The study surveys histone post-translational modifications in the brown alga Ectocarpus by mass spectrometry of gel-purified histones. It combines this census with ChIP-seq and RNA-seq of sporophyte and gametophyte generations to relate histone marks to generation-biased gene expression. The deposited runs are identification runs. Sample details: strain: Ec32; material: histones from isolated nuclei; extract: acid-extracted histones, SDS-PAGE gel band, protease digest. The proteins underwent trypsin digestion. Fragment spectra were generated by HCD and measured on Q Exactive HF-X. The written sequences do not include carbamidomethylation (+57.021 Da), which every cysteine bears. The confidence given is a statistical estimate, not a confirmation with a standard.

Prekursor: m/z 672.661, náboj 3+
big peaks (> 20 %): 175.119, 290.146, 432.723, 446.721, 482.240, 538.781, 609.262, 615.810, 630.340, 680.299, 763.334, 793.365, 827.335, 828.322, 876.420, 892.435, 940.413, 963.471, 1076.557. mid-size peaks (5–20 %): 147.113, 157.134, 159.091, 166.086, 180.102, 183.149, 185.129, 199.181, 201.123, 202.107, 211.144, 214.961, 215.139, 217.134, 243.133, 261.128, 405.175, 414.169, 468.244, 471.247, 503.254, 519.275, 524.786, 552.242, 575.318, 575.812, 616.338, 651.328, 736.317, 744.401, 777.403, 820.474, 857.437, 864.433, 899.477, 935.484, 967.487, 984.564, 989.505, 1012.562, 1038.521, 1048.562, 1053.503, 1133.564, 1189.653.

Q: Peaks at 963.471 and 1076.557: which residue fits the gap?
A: The distance between the peaks is 113.086, which fits the residue mass of leucine or isoleucine (L/I), 113.084.

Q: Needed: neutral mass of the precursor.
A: From (m/z − 1.00728) × 3 we get 2014.961 Da.

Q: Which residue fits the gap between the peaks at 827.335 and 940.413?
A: Peak-to-peak difference 113.078; matches leucine or isoleucine (L/I), residue mass 113.084.

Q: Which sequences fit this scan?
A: {"TM[+15.9949]SRPFGVALLM[+15.9949]AGFDDR": 0.99}

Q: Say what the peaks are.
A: int(AL-CO) at 157.134, y1 at 175.119, int(AL) at 185.129, int(LM[+15.9949]) at 261.128, y2 at 290.146, y3 at 405.175, y7 2+ at 414.169, b8 2+ at 446.721, b9 2+ at 482.240, b10 2+ at 538.781, y4 at 552.242, y5 at 609.262, p-CH4SO 3+ at 651.328, y6 at 680.299, y7-CH4SO at 763.334, b7 at 793.365, y7 at 827.335, y8-CH4SO at 876.420, b8 at 892.435, b9-CH4SO at 899.477, y8 at 940.413, b9 at 963.471, y9-CH4SO at 989.505, b10-CH4SO at 1012.562, a10 at 1048.562, y9 at 1053.503, b10 at 1076.557

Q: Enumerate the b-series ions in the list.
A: b7, b8, b9 and b10.